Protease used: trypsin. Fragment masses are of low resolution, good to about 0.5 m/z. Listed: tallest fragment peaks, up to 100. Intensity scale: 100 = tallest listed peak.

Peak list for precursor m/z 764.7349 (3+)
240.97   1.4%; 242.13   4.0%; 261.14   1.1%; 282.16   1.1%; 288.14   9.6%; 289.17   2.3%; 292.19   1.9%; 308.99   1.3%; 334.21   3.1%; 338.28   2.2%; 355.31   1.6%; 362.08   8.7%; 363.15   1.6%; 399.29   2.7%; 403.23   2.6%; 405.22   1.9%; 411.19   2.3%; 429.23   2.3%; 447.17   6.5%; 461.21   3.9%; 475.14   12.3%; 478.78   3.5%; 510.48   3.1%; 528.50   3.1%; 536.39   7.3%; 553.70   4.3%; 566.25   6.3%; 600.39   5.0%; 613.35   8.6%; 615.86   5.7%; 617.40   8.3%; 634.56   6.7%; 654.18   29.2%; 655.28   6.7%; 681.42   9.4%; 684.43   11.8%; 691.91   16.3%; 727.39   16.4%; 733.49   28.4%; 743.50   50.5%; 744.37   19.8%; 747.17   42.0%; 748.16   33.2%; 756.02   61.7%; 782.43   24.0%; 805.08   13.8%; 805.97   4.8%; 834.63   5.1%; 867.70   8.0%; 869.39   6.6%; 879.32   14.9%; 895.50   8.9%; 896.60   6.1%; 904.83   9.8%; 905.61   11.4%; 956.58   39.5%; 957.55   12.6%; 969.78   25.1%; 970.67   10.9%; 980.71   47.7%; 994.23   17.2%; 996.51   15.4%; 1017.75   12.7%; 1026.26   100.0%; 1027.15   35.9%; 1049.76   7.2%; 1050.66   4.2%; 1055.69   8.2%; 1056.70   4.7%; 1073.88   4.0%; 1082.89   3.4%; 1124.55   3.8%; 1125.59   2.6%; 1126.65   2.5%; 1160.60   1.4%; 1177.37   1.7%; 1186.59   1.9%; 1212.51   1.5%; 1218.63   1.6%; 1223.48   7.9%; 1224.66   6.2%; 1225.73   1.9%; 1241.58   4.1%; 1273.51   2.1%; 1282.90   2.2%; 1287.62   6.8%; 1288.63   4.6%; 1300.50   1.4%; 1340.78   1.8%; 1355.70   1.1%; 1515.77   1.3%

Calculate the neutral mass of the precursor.
2291.183 Da, which is the difference m/z − 1.00728 multiplied by 3.

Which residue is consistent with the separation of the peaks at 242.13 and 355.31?
Peak-to-peak difference 113.18; matches leucine or isoleucine (L/I), residue mass 113.08.

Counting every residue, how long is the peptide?
Number of residues: 20.

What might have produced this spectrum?
LKLEAELGNM[Oxidation]QGLVEDFKNK 99%

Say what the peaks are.
242.13 = b2 | 338.28 = b3-NH3 | 355.31 = b3 | 399.29 = b7++ | 536.39 = y4 | 613.35 = b11-H2O++ | 684.43 = b6 | 727.39 = y19+++ | 805.08 = y14++ | 869.39 = y15++ | 879.32 = y7 or b16++ | 904.83 = y16++ | 969.78 = y17++ | 1026.26 = y18++ | 1049.76 = y9 | 1050.66 = y9 M+1 | 1073.88 = b19++

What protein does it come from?
Keratin, type II cytoskeletal 8 (KRT8, P05787), residues 159 to 178.

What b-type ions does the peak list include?
b2, b3, b6, b7 and b19.